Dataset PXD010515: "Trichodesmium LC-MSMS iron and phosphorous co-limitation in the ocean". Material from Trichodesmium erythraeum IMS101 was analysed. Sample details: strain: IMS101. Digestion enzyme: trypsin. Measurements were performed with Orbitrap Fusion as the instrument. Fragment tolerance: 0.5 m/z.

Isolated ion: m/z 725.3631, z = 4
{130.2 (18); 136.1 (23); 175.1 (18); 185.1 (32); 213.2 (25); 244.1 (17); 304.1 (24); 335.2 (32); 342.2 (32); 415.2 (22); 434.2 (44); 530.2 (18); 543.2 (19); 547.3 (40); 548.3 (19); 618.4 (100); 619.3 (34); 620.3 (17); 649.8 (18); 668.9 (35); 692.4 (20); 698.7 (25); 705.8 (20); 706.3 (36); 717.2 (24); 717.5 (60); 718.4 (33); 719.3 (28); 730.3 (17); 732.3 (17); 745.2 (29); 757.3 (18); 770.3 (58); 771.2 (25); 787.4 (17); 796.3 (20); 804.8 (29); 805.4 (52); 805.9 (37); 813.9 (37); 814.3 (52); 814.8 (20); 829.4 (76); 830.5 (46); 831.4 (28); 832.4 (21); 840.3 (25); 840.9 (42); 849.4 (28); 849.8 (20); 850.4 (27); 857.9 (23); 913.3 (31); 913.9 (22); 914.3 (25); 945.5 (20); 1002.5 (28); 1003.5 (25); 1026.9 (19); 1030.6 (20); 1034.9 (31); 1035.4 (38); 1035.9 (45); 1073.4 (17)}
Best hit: LVEMHADSREEIESAQAGDIVAIVGMK
Confidence in the match: 99%
Alternatives: none
Mass error: -1.0 ppm
Matched intensity: 49%
Backbone bonds with an ion: 17 of 26
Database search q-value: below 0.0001
Protein: Elongation factor G 2 (fusA2, Q10W80)
Observed mass: 2897.423 Da
Explained peaks:
185.1,a2
213.2,b2
335.2,y3
342.2,b3
434.2,y4
543.2,b14(3+)
547.3,y5
548.3,y5 M+1
618.4,y6
619.3,y6 M+1
649.8,b11(2+)
706.3,b12(2+)
717.5,y7
718.4,y7 M+1
745.2,y15(2+)
770.3,b13(2+)
796.3,b7
804.8,b14-H2O(2+)
814.3,b14(2+)
830.5,y8
831.4,y8 M+1
849.4,b15(2+)
913.3,b16(2+)
945.5,y9
1002.5,y10
1035.4,b19(2+)